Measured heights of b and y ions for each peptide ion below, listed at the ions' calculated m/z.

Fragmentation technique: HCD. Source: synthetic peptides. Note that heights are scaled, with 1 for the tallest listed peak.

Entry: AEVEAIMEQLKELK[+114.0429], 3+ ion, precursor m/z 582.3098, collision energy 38
201.087/1.00 <b2>;
261.156/0.30 <y1>;
300.155/0.39 <b3>;
374.240/0.13 <y2>;
429.198/0.06 <b4>;
500.235/0.04 <b5>;
503.282/0.02 <y3>;
566.805/0.02 <y8^2>;
631.377/0.19 <y4>;
686.345/0.02 <b12^2>;
723.387/0.03 <y11^2>;
744.461/0.12 <y5>;
1001.563/0.12 <y7>;
1132.603/0.15 <y8>;
1245.687/0.02 <y9>

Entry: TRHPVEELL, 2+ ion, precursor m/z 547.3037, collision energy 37
132.102/0.22 <y1>;
245.186/0.18 <y2>;
246.638/0.03 <b4^2>;
258.156/0.24 <b2>;
296.172/0.22 <b5^2>;
360.693/0.60 <b6^2>;
395.215/0.60 <b3>;
425.214/0.51 <b7^2>;
492.268/0.05 <b4>;
591.336/0.26 <b5>;
720.379/0.50 <b6>;
849.421/1.00 <b7>;
962.505/0.06 <b8>

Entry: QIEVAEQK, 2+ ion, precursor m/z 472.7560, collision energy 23
147.113/0.10 <y1>;
242.150/0.17 <b2>;
275.171/0.20 <y2>;
287.663/0.05 <y5^2>;
352.185/0.05 <y6^2>;
371.193/0.05 <b3>;
404.214/0.22 <y3>;
470.261/0.02 <b4>;
475.251/1.00 <y4>;
574.320/0.39 <y5>;
703.362/0.61 <y6>;
816.446/0.05 <y7>

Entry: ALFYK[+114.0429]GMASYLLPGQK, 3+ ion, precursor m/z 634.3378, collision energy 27
147.113/0.09 <y1>;
185.128/0.28 <b2>;
271.668/0.02 <y5^2>;
332.193/0.15 <y3>;
409.742/0.04 <y7^2>;
429.246/1.00 <y4>;
453.258/0.04 <y8^2>;
542.330/0.46 <y5>;
655.414/0.42 <y6>;
703.877/0.18 <y12^2>;
737.398/0.06 <b5>;
785.410/0.21 <y13^2>;
794.420/0.03 <b6>;
818.477/0.17 <y7>;
858.943/0.33 <y14^2>;
905.509/0.24 <y8>;
925.460/0.05 <b7>;
976.546/0.16 <y9>;
996.497/0.06 <b8>;
1083.529/0.09 <b9>;
1164.608/0.19 <y11>;
1246.593/0.08 <b10>;
1359.677/0.04 <b11>

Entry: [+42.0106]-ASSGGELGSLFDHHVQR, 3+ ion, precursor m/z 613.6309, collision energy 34
175.119/0.33 <y1>;
201.087/0.32 <b2>;
288.119/0.08 <b3>;
303.178/0.30 <y2>;
338.686/0.17 <y5^2>;
402.246/0.25 <y3>;
469.733/0.09 <y7^2>;
526.275/0.16 <y8^2>;
539.305/0.47 <y4>;
569.791/0.30 <y9^2>;
598.302/0.97 <y10^2>;
654.844/0.79 <y11^2>;
676.364/0.67 <y5>;
719.365/0.20 <y12^2>;
747.876/0.44 <y13^2>;
776.387/1.00 <y14^2>;
791.391/0.34 <y6>;
819.903/0.30 <y15^2>;
863.419/0.10 <y16^2>;
938.459/0.42 <y7>;
1051.543/0.10 <y8>;
1138.575/0.12 <y9>;
1195.597/0.31 <y10>